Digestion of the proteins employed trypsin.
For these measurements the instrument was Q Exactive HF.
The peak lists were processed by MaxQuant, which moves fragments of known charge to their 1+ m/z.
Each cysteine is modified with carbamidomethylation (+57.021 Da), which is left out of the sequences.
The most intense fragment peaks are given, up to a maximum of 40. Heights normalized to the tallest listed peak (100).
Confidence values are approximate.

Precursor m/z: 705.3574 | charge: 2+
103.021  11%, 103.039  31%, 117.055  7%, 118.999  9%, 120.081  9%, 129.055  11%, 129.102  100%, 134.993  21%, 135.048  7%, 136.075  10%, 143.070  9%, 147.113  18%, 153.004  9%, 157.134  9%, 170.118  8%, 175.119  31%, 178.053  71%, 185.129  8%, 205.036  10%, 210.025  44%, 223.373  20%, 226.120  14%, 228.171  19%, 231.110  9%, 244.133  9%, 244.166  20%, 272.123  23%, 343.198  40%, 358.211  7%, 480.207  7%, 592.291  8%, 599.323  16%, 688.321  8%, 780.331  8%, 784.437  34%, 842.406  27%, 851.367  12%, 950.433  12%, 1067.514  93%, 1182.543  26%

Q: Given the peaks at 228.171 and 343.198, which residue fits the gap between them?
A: The gap is 115.027, which matches aspartate (D), residue mass 115.027.

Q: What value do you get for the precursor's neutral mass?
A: The value is 1408.700 Da, the product of (m/z − 1.00728) and 2.

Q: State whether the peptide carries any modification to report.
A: No, none to report.

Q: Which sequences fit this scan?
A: VKDPQSYSFNPK - 99%

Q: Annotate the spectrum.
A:
mz,ion
147.11,y1
244.17,y2
358.21,y3
842.41,y7
1067.51,y9
1182.54,y10
228.17,b2
343.20,b3
129.10,y1-H2O
120.08,F immonium
136.08,Y immonium

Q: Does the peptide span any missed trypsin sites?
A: The number of missed sites is 1: after K2.

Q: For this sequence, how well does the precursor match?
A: The theoretical value, m/z 705.3566, yields a relative error of +1.1 ppm.

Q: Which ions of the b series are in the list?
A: b2 and b3.

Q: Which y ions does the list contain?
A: y1, y2, y3, y7, y9 and y10.